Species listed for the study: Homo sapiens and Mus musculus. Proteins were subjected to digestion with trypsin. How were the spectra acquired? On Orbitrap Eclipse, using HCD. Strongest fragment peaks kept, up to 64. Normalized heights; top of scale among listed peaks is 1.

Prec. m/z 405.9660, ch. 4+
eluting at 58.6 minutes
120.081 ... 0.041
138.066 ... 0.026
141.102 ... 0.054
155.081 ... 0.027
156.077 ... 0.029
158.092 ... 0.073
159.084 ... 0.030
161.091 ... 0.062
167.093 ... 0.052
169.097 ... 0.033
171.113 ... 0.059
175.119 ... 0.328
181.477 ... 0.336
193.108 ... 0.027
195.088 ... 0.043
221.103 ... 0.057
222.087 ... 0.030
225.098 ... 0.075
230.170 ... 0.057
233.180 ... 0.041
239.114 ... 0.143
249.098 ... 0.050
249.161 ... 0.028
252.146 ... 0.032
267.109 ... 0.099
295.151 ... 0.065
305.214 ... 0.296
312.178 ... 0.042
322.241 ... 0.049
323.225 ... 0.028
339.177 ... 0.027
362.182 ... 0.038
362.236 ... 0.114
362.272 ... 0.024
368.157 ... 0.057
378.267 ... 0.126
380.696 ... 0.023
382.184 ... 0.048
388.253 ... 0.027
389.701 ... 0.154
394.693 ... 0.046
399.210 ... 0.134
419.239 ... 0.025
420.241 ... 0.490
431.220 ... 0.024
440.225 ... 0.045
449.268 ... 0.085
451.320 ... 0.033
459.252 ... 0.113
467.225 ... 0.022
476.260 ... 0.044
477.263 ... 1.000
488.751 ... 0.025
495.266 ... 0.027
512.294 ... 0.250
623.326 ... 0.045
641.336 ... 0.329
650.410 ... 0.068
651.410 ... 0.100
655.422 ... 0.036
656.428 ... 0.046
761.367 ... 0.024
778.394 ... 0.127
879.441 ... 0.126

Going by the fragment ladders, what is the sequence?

The precursor ion (m/z 405.9660, charge 4+) has a neutral mass of 1619.835 Da.

The y series is read from the C-terminus and starts from water plus a proton (19.018):
y1 175.119: +156.101 = R
y2 312.178: +137.059 = H
y3 399.210: +87.032 = S
y4 512.294: +113.084 = L/I
y5 641.336: +129.042 = E
y6 778.394: +137.058 = H
y7 879.441: +101.047 = T
Remainder from the last y ion to MH+: 741.40 = a stretch that the mass alone does not identify

b fragments, read from the N-terminus, starting with one proton (1.007):
b1 420.241: +419.234 = D with the terminal +304.21
b2 477.263: +57.022 = G

The complement of y 879.441 lies 265.15 from b 477.263: a stretch that the mass alone does not identify

What the steps support is (+304.21)-DG<gap 265.15>THELSHR; they leave the rest open. L = Leu or Ile.

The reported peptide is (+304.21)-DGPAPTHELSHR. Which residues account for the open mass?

265.15 = PAP (calculated 265.143)
The whole peptide comes to 1619.834 Da, against 1619.835 measured.

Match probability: 0.99
Ions assigned:
141.10 → int(PA-CO)
155.08 → int(GP)
158.09 → y1-NH3
169.10 → int(PA)
175.12 → y1
221.10 → int(TH-H2O)
225.10 → int(SH)
239.11 → int(TH)
249.10 → int(HE-H2O)
267.11 → int(HE)
295.15 → y2-NH3
305.21 → tag ion
312.18 → y2
368.16 → int(THE)
380.70 → y6-H2O++
382.18 → y3-NH3
389.70 → y6++
399.21 → y3
420.24 → b1
431.22 → y7-H2O++
440.23 → y7++
449.27 → a2
459.25 → b2-H2O
467.23 → int(HELS)
477.26 → b2
488.75 → y8++
495.27 → y4-NH3
512.29 → y4
623.33 → y5-H2O
641.34 → y5
761.37 → y6-NH3
778.39 → y6
879.44 → y7